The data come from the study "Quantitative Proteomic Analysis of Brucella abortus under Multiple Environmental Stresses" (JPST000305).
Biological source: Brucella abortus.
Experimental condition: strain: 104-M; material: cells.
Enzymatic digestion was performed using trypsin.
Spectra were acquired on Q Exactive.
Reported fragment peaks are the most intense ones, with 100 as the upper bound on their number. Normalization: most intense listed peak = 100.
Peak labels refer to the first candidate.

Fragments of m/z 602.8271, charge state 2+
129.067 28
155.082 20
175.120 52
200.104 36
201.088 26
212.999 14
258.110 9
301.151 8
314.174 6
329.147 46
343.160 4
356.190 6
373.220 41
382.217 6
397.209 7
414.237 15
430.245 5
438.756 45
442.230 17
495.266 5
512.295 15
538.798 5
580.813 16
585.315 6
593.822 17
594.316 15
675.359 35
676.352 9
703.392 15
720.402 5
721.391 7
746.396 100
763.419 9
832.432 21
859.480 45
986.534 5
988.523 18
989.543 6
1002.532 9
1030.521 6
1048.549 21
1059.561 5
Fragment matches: 175.120 = y1 +R, 373.220 = y3 +PT, 763.419 = y6 +AYR, 382.217 = y6²⁺, 438.756 = y7²⁺ +I, 538.798 = y9²⁺ +AE, 129.067 = b2 +AG, 200.104 = b3 +A, 329.147 = b4 +E, 442.230 = b5 +I, 832.432 = b8 +AYR, 1030.521 = b10 +PT, 356.190 = y3-NH3, 512.295 = y4-NH3, 675.359 = y5-NH3, 746.396 = y6-NH3, 859.480 = y7-NH3, 430.245 = y7-NH3²⁺, 988.523 = y8-NH3, 1059.561 = y9-NH3, 301.151 = a4, 414.237 = a5, 593.822 = precursor-H2O²⁺, 594.316 = precursor-NH3²⁺, 201.088 = int AE, 258.110 = int GAE, 314.174 = int AEI
Peptide matches: {"AGAEIAYRPTR": "very high"}
Mods: none; Formula: C52H85N17O16; Mass error: +3.0 ppm; Explained intensity: 81%; Bonds covered: 6 of 10; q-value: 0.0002; Source protein: Aconitate hydratase (acnA, Q57FS8); Position in protein: 77-87; Precursor neutral mass: 1203.640 Da; Stretches of unproven order: A1-G2, A6-R8, P9-T10